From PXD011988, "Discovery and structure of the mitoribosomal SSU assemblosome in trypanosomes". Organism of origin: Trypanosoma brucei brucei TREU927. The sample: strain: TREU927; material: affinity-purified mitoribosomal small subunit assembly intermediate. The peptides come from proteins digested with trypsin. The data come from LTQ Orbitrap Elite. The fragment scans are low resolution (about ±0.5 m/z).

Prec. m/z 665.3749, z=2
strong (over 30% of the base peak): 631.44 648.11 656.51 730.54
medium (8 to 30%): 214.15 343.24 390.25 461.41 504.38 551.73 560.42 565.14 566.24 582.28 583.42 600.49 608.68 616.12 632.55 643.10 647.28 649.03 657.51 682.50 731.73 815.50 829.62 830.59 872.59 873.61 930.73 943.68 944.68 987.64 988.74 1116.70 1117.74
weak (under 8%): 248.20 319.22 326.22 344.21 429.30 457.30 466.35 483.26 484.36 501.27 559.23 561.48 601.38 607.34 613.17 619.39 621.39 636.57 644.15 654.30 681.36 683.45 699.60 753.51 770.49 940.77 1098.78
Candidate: VNEGTVVAVAAATK
Conf.: 0.99
Modified residues: none
Monoisotopic mass: 1328.7300 Da
Precursor error: +4.0 ppm
Explained intensity: 65%
Bonds covered: 12 of 13
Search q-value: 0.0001
Protein: 10 kDa heat shock protein, putative (Tb07.27M11.610, Q57WR6)
Position in protein: 44-57
Taxon: Trypanosoma brucei
Neutral mass: 1328.735 Da
Residues whose order the peaks leave open: T13-K14
What each peak is: 248.20 is y2; 319.22 is y3; 390.25 is y4; 461.41 is y5; 560.42 is y6; 631.44 is y7; 730.54 is y8; 829.62 is y9; 930.73 is y10; 987.64 is y11; 1116.70 is y12; 616.12 is y13²⁺; 214.15 is b2; 343.24 is b3; 501.27 is b5; 600.49 is b6; 770.49 is b8; 1098.78 is y12-H2O; 326.22 is b3-NH3; 483.26 is b5-H2O; 484.36 is b5-NH3; 582.28 is b6-H2O; 583.42 is b6-NH3; 681.36 is b7-H2O; 682.50 is b7-NH3; 753.51 is b8-NH3; 656.51 is prec-H2O²⁺; 561.48 is y6 iso1; 601.38 is b6 iso1; 632.55 is y7 iso1; 731.73 is y8 iso1; 830.59 is y9 iso1; 988.74 is y11 iso1; 1117.74 is y12 iso1